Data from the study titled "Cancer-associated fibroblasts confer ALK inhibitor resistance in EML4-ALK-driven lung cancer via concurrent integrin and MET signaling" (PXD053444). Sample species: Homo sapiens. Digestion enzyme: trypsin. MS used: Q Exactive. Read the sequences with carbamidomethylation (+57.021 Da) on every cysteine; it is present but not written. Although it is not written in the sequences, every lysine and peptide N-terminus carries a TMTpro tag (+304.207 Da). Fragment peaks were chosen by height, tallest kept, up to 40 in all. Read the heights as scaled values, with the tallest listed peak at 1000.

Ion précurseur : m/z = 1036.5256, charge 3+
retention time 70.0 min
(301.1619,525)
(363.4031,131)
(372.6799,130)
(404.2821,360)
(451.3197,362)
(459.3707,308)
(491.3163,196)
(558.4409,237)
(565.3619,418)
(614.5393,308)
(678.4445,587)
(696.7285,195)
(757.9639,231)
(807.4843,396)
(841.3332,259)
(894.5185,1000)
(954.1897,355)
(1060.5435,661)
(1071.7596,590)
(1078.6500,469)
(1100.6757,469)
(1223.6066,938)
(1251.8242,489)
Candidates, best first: {"VSPEDVEYFNCQQELASELNK": "confident, 99%"}
Mods: only the fixed ones | Elemental formula: C123[13C]14H213N29[15N]4O46S | Calculated monoisotopic mass: 3106.5414 Da | Matched intensity: 56% | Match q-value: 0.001 | Neutral mass: 3106.555 Da | Order not fixed by the main ion series: P3-E7, F9-E14, L15-A16
Assignments:
(301.1619,525) (unassigned)
(363.4031,131) (unassigned)
(372.6799,130) (unassigned)
(404.2821,360) (b1)
(451.3197,362) (y1)
(459.3707,308) (unassigned)
(491.3163,196) (b2)
(558.4409,237) (unassigned)
(565.3619,418) (y2)
(614.5393,308) (unassigned)
(678.4445,587) (y3)
(696.7285,195) (unassigned)
(757.9639,231) (unassigned)
(807.4843,396) (y4)
(841.3332,259) (unassigned)
(894.5185,1000) (y5)
(954.1897,355) (unassigned)
(1060.5435,661) (b7)
(1071.7596,590) (unassigned)
(1078.6500,469) (y7)
(1100.6757,469) (unassigned)
(1223.6066,938) (b8)
(1251.8242,489) (unassigned)